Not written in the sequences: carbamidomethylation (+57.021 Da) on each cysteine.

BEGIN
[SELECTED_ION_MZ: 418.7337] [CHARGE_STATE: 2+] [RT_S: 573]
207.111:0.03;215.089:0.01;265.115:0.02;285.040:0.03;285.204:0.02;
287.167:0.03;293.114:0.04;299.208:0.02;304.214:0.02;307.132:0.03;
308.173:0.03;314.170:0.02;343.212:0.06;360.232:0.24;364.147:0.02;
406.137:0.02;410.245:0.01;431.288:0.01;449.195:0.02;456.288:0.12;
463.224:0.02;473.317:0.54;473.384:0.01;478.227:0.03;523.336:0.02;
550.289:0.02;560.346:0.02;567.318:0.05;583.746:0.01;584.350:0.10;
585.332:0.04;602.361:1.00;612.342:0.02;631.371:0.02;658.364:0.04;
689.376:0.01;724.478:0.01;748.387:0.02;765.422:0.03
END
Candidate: AYELGKR (very strong)
Molecular formula: C37H61N11O11
Calculated mass: 835.4552 Da
Precursor error: -2.8 ppm
Explained intensity: 82%
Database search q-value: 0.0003
Observed mass: 835.453 Da
Annotation: 207.111 (a2); 265.115 (int(YE-CO)); 285.204 (y2-H2O); 293.114 (int(YE)); 299.208 (int(LGK)); 343.212 (y3-NH3); 360.232 (y3); 364.147 (b3); 456.288 (y4-NH3); 473.317 (y4); 584.350 (y5-H2O); 585.332 (y5-NH3); 602.361 (y5); 748.387 (y6-NH3); 765.422 (y6)

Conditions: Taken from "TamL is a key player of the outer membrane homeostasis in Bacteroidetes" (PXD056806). organism=Flavobacterium johnsoniae. Sample conditions: medium: CYE medium. The enzyme used for digestion was trypsin. Mass spectrometer: timsTOF Pro.